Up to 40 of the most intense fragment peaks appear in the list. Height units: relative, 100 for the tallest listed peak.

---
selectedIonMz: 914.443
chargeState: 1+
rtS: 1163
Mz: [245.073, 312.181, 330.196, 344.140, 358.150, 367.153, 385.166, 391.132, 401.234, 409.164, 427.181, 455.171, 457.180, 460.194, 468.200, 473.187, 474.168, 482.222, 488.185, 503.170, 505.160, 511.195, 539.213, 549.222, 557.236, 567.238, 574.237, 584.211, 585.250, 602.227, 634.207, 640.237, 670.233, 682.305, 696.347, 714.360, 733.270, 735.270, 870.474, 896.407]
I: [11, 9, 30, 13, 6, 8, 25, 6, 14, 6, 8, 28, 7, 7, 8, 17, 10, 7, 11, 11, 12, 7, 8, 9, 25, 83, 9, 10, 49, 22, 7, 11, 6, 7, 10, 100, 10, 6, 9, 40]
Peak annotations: {"y3 +PTL": 330.196, "y4 +A": 401.234, "y7 +PES": 714.360, "b4": 427.181, "b6 +SA": 585.250, "b7 +P": 682.305, "y7-18": 696.347, "b4-18": 409.164, "b6-18": 567.238, "precursor-18": 896.407, "internal PESA": 385.166, "internal PESAP": 482.222}
Possible identities: {"AEPESAPTL": 0.99}
Chemical formula: C39H63N9O16
Calculated monoisotopic mass: 913.4393 Da
Share of listed intensity explained: 56%
Backbone bonds with an ion: 5 of 8
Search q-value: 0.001
Species: Homo sapiens
Measured neutral mass: 913.436 Da
Residues whose order the peaks leave open: A1-E2, P3-E4, T8-L9

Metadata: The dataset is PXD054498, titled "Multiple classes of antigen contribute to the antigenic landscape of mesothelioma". The origin of the sample is Homo sapiens. Recorded for this sample: material: pleural effusion cells; clinical group: epithelioid malignant pleural mesothelioma; extract: HLA class I peptides (W6/32 immunoprecipitation). Take into account that no protease digestion was applied to these peptides. The measurements were made on Bruker Daltonics timsTOF series.